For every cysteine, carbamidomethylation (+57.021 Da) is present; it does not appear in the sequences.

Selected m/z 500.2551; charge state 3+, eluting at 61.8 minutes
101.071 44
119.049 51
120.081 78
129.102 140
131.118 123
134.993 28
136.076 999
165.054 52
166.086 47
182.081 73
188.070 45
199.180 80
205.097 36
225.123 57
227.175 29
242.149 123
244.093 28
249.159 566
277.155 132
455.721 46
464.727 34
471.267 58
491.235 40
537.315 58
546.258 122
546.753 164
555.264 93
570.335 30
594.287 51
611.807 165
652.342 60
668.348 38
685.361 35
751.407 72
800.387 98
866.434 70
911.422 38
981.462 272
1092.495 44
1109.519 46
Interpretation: YLLQDDVDRAKY
P(correct): 0.99
Formula: C67H103N17O22
Precursor mass error: -1.9 ppm
Backbone bonds with an ion: 9 of 11
Source protein: DNA-dependent protein kinase catalytic subunit (PRKDC, P78527)
Location: 3090-3101
Observed mass: 1497.743 Da
Order not fixed by the main ion series: R9-K11
Interpreted peaks: Imm-Q 101.07, Imm-Y 136.08, y1+ 182.08, LL-CO internal 199.18, LL internal 227.18, LQ internal 242.15, QD internal 244.09, a2+ 249.16, b2+ 277.16, DRAK internal 471.27, y8++ 491.24, y4+ 537.32, y9-H2O++ 546.26, y9-NH3++ 546.75, y9++ 555.26, y10++ 611.81, y5+ 652.34, y11++ 668.35, y6+ 751.41, y7+ 866.43, y8+ 981.46, y9-NH3+ 1092.50, y9+ 1109.52

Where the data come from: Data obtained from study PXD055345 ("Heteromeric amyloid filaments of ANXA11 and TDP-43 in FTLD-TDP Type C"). Species sampled: Homo sapiens. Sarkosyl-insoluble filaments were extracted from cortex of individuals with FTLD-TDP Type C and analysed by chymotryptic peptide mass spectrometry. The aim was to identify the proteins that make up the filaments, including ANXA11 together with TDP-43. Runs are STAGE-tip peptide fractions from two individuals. The sample: material: prefrontal cortex, sarkosyl-insoluble filament extract; clinical group: FTLD-TDP type C; extract: sarkosyl-insoluble, chymotrypsin digest; fraction: 2. Proteins were cut into peptides with chymotrypsin. These are HCD spectra acquired on Q Exactive Plus.